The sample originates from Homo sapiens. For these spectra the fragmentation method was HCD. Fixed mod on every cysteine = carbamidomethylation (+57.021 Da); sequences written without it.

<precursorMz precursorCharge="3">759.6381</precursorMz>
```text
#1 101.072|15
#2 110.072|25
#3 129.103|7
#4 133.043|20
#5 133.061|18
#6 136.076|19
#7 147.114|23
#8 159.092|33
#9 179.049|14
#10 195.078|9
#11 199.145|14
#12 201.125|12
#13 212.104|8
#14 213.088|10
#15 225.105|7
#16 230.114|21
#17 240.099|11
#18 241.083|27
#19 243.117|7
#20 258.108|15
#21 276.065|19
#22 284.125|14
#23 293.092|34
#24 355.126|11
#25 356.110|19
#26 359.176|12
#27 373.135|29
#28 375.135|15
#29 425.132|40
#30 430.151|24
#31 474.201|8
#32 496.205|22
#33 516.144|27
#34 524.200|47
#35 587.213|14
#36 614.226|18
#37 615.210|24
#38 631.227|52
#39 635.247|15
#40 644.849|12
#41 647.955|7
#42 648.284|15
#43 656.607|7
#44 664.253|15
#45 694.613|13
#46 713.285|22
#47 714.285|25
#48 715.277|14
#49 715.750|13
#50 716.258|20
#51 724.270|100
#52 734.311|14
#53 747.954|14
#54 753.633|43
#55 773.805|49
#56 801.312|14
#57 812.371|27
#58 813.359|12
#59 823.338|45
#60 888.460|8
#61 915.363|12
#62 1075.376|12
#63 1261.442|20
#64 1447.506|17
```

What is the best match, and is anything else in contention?
QEDCVVVWGECNHSFHNC, probability 99%

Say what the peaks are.
101.07 a1+, 110.07 imm(H), 133.04 imm(C(cam)), 159.09 imm(W), 179.05 y1+, 199.15 internal VV, 230.11 a2+, 240.10 b2-H2O+, 241.08 b2-NH3+, 258.11 b2+, 276.07 y2-NH3+, 293.09 y2+, 355.13 b3-H2O+, 356.11 b3-NH3+, 359.18 internal CVV, 373.14 b3+, 375.14 internal DCV, 430.15 y3+, 474.20 internal DCVV, 516.14 b4-NH3+, 614.23 b5-H2O+, 615.21 b5-NH3+, 631.23 y10++, 664.25 y5+, 713.29 b6-H2O+, 714.29 b6-NH3+, 715.75 y11-NH3++, 716.26 y11-NH3++ 13C, 724.27 y11++, 753.63 p-H2O+++, 773.81 y12++, 801.31 y6+, 812.37 b7-H2O+, 823.34 y13++, 915.36 y7+, 1075.38 y8+, 1261.44 y10+

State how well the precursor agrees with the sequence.
We calculate m/z 759.6351, so the error is +4.0 ppm.